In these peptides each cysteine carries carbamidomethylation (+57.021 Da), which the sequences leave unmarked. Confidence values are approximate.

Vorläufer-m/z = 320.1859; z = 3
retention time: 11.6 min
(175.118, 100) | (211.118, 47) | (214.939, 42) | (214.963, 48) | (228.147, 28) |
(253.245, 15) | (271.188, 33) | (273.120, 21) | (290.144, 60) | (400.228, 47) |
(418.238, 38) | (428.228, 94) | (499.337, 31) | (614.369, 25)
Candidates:
  ARAELKDR (confidence 0.99)
Modified residues: none | Elemental formula: C39H71N15O13 | Calculated mass: 957.5356 Da | Intensity explained: 74% | Organism: Mycobacterium tuberculosis | Neutral mass: 957.536 Da
Fragment assignments:
y1 175.118
b2-NH3 211.118
b2 228.147
a3 271.188
y2-NH3 273.120
y2 290.144
y3-H2O 400.228
y3 418.238
b4 428.228

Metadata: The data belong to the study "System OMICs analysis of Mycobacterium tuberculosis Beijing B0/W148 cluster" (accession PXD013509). The sample comes from Mycobacterium tuberculosis. Sample details: material: cells; medium: Middlebrook 7H9 with OADC; extract: whole-cell lysate, in-gel trypsin digest. Enzyme used for proteolysis: trypsin. Note that the instrument was Q Exactive.